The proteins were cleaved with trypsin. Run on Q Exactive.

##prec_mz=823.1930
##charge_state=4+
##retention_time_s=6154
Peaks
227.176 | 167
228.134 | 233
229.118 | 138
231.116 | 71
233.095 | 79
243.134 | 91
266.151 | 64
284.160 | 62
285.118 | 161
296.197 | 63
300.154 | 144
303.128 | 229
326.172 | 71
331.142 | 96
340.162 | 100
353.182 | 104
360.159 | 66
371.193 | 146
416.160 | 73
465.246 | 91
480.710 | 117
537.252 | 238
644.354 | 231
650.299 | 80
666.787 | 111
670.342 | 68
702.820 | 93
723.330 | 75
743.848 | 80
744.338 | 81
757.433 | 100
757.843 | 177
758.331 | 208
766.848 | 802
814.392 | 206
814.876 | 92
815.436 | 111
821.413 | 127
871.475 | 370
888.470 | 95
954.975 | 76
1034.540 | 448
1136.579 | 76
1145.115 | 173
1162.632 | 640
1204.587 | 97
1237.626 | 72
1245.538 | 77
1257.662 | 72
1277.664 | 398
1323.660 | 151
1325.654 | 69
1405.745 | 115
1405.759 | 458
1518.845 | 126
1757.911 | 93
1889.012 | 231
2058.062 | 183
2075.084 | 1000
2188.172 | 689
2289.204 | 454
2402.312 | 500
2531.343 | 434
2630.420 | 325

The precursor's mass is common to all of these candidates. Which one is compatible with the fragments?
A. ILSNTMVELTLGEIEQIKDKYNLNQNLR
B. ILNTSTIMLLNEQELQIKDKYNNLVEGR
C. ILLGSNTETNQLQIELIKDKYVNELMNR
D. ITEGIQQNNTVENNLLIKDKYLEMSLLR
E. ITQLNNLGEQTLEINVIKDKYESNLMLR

A; ILSNTMVELTLGEIEQIKDKYNLNQNLR. Matched b and y ion counts: 18 for A, 1 for B, 1 for C, 0 for D and 0 for E.

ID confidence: 0.99
Fragment ions:
* 227.176 = b2
* 228.134 = NL internal
* 229.118 = VE internal
* 231.116 = MV internal
* 233.095 = TM internal
* 243.134 = EL internal
* 285.118 = SNT-18 internal
* 296.197 = b3-18
* 300.154 = LGE internal
* 303.128 = SNT internal
* 353.182 = IEQ-18 internal
* 360.159 = MVE internal
* 371.193 = IEQ internal
* 644.354 = y5
* 757.433 = y6
* 815.436 = y13-17^2
* 871.475 = y7
* 888.470 = y14^2
* 1034.540 = y8
* 1145.115 = y19^2
* 1162.632 = y9
* 1257.662 = y21-17^2
* 1277.664 = y10
* 1405.759 = y11
* 1518.845 = y12
* 1757.911 = y14-18
* 1889.012 = y15
* 2058.062 = y17-17
* 2075.084 = y17
* 2188.172 = y18
* 2289.204 = y19
* 2402.312 = y20
* 2531.343 = y21
* 2630.420 = y22